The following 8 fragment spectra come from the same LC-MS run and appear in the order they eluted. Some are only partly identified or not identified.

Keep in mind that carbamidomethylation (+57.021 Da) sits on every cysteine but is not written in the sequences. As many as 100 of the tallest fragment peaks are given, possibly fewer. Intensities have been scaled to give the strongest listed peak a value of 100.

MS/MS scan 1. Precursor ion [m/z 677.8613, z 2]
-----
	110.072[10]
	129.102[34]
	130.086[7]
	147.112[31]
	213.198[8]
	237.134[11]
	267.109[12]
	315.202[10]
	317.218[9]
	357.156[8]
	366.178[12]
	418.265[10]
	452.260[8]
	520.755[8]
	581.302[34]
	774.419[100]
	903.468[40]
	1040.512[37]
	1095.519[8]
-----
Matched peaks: y7 (774.419), y8 (903.468), y9 (1040.512), b5 (581.302), y1-H2O (129.102), y1 (147.112), int. HE (267.109), int. VHE (366.178), int. VH (237.134), y4 (418.265), H immonium (110.072), b3 (315.202), y3 (317.218), y9++ (520.755), b4 (452.260), int. PMQ (357.156), b10 (1095.519), y1-NH3 (130.086)
Ranking: {"KSVHEPMQTGIK": 0.99}
Modifications: none
Elemental formula: C58H99N17O18S
Bond coverage: 7 of 11
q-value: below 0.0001
Order taken from the database: K1-V3, P6-Q8

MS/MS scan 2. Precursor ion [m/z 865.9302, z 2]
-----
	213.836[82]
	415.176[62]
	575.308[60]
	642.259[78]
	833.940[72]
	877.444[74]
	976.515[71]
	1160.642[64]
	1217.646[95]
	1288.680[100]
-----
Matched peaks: y15 (1288.680), y14 (1217.646), b7 (642.259), y10 (877.444), y11 (976.515), y13 (1160.642), y6 (575.308)
Ranking: {"TM(ox)GHAGAIVSGSAGTAQAK": 0.90}
Modifications: oxidation on M2
Elemental formula: C70H119N23O26S
Bond coverage: 7 of 18
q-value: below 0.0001
Order taken from the database: T1-H4, S10-A13, G14-K19

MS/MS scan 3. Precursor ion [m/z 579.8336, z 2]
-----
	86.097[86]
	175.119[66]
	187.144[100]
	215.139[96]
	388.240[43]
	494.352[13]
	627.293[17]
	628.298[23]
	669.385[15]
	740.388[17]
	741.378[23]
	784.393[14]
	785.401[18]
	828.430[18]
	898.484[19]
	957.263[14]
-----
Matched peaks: a2 (187.144), b2 (215.139), L/I immonium (86.097), y1 (175.119), y3 (388.240), b9 (828.430), y6-H2O (669.385)
Ranking: {"TLVSALADGRR": 0.90}
Modifications: none
Elemental formula: C48H87N17O16
Bond coverage: 4 of 10
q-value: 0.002
Order taken from the database: T1-L2, V3-D8

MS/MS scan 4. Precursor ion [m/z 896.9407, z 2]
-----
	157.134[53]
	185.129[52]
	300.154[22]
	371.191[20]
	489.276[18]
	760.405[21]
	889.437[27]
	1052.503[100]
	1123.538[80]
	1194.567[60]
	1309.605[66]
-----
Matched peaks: y10 (1052.503), y11 (1123.538), y13 (1309.605), y12 (1194.567), a2 (157.134), b2 (185.129), y9 (889.437), int. LAD (300.154), y8 (760.405), b4 (371.191), y5 (489.276)
Ranking: {"ALADLDAAYEAAESAGVR": 0.99}
Modifications: none
Elemental formula: C76H121N21O29
Bond coverage: 9 of 17
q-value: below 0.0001
Order taken from the database: A1-L2, A3-D4, A11-E13, S14-R18

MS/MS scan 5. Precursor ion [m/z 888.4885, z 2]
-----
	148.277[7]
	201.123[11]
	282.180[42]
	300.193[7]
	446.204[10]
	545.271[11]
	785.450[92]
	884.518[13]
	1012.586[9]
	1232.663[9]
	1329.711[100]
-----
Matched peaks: y12 (1329.711), y7 (785.450), b3-H2O (282.180), y8 (884.518), int. PGYQV (545.271), b2 (201.123), int. PGYQ (446.204), y9 (1012.586), y11 (1232.663), b3 (300.193)
Ranking: {"ISVFPGYQVPLAETVR": 0.90}
Modifications: none
Elemental formula: C83H130N20O23
Bond coverage: 7 of 15
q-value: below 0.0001
Order taken from the database: I1-S2, G6-Y7, P10-R16

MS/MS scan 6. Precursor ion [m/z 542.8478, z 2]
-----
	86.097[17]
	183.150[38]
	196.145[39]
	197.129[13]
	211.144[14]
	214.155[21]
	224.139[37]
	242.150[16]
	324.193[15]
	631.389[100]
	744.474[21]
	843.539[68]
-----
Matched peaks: y5 (631.389), y7 (843.539), int. LP-CO (183.150), b2-H2O (224.139), a2 (214.155), y6 (744.474), L/I immonium (86.097), b2 (242.150), b3-NH3 (324.193), int. LP (211.144)
Ranking: {"QLVLPLFVR": 0.90}
Modifications: none
Elemental formula: C53H89N13O11
Bond coverage: 3 of 8
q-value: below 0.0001
Order taken from the database: Q1-L2, P5-R9

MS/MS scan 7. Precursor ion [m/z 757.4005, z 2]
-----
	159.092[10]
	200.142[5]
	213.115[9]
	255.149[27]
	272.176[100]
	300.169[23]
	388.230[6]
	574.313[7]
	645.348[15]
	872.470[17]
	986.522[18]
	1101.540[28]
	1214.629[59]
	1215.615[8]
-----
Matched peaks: a2 (272.176), y12 (1214.629), y11 (1101.540), b2 (300.169), y10 (986.522), y9 (872.470), y6 (645.348), W immonium (159.092), y5 (574.313), y4 (388.230)
Ranking: {"WILDNGGLAWAAAR": 0.99}
Modifications: none
Elemental formula: C70H104N20O18
Bond coverage: 7 of 13
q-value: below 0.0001
Order taken from the database: W1-I2, G6-L8, A11-R14

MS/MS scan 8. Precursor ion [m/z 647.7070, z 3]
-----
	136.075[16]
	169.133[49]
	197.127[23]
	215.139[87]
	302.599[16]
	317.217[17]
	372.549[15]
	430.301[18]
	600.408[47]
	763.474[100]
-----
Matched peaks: y7 (763.474), a2 (215.139), int. PV-CO (169.133), y6 (600.408), int. PV (197.127), y4 (430.301), y3 (317.217), Y immonium (136.075)
Ranking: {"EIPVPSVTAGNIYAVIGLK": 0.60}

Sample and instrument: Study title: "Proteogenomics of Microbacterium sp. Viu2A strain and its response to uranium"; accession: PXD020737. Taxonomy: Microbacterium sp. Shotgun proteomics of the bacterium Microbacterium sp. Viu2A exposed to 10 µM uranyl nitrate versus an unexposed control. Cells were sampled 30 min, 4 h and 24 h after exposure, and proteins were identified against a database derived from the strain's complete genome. Proteins separated briefly by SDS-PAGE, excised as polyacrylamide bands, trypsin-digested; peptides analysed by nanoLC-MS/MS on a Q Exactive HF with a 180-min gradient. Sample details: strain: Viu2A. Digestion of the proteins employed trypsin. Instrument used: Q Exactive HF.